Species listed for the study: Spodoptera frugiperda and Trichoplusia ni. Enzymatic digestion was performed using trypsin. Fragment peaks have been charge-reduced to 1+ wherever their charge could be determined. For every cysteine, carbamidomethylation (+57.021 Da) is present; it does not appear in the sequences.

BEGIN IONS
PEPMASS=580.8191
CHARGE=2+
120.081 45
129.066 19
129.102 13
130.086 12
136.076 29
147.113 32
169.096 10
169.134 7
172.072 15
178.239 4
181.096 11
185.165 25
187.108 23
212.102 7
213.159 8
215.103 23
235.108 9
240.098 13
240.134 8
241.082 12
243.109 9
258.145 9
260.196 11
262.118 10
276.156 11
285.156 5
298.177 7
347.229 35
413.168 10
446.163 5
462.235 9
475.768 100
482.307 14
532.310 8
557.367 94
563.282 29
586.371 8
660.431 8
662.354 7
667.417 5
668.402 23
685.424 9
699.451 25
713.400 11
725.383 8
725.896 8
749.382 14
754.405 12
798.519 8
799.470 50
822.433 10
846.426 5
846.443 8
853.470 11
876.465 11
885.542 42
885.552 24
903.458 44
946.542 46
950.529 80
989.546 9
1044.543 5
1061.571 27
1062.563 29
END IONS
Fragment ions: Imm-F at 120.081, y1-H2O at 129.102, y1-NH3 at 130.086, y1 at 147.113, a2 at 187.108, b2 at 215.103, y2 at 260.196, internal-PIS at 298.177, y3 at 347.229, y5 at 557.367, y6-H2O at 667.417, y6-NH3 at 668.402, y6 at 685.424, y7 at 799.470, y8 at 946.542, y9-NH3 at 1044.543, y9 at 1061.571
Candidate: VDFNQPISLK, almost certain
PTMs: none
Calculated mass: 1159.6237 Da
Error: -0.1 ppm
Intensity explained: 37%
Bond coverage: 8 of 9
Stretches of unproven order: P6-I7